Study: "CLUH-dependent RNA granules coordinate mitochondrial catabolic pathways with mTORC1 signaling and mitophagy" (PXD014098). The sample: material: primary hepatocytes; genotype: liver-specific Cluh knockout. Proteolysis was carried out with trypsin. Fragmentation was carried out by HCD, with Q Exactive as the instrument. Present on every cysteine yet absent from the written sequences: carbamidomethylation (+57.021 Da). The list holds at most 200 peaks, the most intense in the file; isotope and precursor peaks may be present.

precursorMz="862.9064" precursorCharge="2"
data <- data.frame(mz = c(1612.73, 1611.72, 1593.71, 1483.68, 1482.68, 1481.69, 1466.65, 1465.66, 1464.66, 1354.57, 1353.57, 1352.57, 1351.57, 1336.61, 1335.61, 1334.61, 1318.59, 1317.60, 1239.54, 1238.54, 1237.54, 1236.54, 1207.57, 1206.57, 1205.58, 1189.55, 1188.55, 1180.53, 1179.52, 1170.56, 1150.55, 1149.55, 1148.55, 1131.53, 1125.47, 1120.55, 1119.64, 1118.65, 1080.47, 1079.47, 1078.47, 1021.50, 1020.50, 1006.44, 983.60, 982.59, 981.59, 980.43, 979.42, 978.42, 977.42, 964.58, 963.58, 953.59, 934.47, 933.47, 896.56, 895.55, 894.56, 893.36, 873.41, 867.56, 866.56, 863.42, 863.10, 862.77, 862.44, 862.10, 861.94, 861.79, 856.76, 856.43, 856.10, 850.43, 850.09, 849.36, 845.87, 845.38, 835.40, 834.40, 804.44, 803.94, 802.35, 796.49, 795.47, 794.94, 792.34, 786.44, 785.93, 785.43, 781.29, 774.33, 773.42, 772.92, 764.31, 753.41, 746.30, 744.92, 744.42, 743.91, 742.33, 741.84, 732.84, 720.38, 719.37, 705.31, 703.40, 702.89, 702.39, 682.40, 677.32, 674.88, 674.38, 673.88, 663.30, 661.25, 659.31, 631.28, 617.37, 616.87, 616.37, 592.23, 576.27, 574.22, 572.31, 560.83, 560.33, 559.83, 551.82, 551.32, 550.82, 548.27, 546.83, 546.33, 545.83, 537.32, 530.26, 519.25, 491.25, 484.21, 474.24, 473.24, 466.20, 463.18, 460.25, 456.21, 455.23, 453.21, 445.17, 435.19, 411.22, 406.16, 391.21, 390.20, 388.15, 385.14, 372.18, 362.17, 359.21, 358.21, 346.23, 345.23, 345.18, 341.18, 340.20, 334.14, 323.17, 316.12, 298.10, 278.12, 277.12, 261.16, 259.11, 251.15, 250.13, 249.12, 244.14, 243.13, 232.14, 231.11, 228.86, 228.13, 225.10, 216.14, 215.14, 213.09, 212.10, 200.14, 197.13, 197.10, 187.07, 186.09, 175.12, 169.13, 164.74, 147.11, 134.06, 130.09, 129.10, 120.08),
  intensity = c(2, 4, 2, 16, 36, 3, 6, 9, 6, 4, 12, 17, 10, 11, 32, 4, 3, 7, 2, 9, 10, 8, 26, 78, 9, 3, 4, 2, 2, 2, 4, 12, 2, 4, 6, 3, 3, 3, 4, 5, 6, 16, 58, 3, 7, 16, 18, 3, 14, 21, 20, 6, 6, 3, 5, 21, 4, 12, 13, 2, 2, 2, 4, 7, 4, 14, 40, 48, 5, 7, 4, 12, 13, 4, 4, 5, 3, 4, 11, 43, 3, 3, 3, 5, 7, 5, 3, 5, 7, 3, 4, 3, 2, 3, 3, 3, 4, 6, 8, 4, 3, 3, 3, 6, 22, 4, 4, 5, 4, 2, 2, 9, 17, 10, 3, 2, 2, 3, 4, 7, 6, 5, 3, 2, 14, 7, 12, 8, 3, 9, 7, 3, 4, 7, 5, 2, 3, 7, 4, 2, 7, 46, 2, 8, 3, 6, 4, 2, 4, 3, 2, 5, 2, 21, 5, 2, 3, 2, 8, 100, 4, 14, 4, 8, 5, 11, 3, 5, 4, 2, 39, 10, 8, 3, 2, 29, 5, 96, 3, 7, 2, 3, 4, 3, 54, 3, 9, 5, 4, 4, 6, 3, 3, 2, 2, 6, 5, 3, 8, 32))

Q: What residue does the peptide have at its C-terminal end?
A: The residue is lysine (K).

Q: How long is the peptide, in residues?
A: Length: 15 residues.

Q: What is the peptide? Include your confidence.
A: IEFEGQ(deam)SVDFVDPNK
Reliability: secure, 99%

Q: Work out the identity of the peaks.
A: 120.08 imm. F | 129.10 y1-H2O | 130.09 y1-NH3 | 147.11 y1 | 187.07 int. EG | 212.10 int. PN | 213.09 int. DP | 215.14 a2 | 216.14 a2+i | 243.13 b2 | 244.14 b2+i | 249.12 int. EF-CO | 250.13 int. EF-CO+i | 259.11 int. EF-H2O | 261.16 y2 | 277.12 int. EF | 278.12 int. EF+i | 298.10 int. EGQ(deam)-H2O | 316.12 int. EGQ(deam) | 334.14 int. FEG | 340.20 y3-H2O | 341.18 y3-NH3 | 358.21 y3 | 359.21 y3+i | 362.17 int. VDF | 388.15 int. EFE-H2O | 390.20 b3 | 391.21 b3+i | 406.16 int. EFE | 455.23 y4-H2O | 456.21 y4-NH3 | 463.18 int. EFEG | 473.24 y4 | 474.24 y4+i | 519.25 b4 | 548.27 a5 | 572.31 y5 | 576.27 b5 | 659.31 y12-H2O(2+) | 677.32 a6 | 705.31 b6 | 719.37 y6 | 720.38 y6+i | 732.84 y13-H2O(2+) | 741.84 y13(2+) | 774.33 b7-H2O | 792.34 b7 | 834.40 y7 | 835.40 y7+i | 873.41 b8-H2O | 933.47 y8 | 934.47 y8+i | 1006.44 b9 | 1020.50 y9 | 1021.50 y9+i | 1131.53 y10-H2O | 1149.55 y10 | 1150.55 y10+i | 1188.55 y11-H2O | 1189.55 y11-H2O+i | 1206.57 y11 | 1207.57 y11+i | 1317.60 y12-H2O | 1318.59 y12-H2O+i | 1335.61 y12 | 1336.61 y12+i | 1464.66 b13 | 1465.66 y13-NH3 | 1466.65 y13-NH3+i | 1482.68 y13 | 1483.68 y13+i | 1593.71 y14-H2O | 1611.72 y14 | 1612.73 y14+i

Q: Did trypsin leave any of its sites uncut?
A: No site was missed.

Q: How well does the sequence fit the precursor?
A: From the calculated m/z, 862.9043, an error of +2.4 ppm follows.

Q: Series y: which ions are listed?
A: y1, y2, y3, y4, y5, y6, y7, y8, y9, y10, y11, y12, y13 and y14.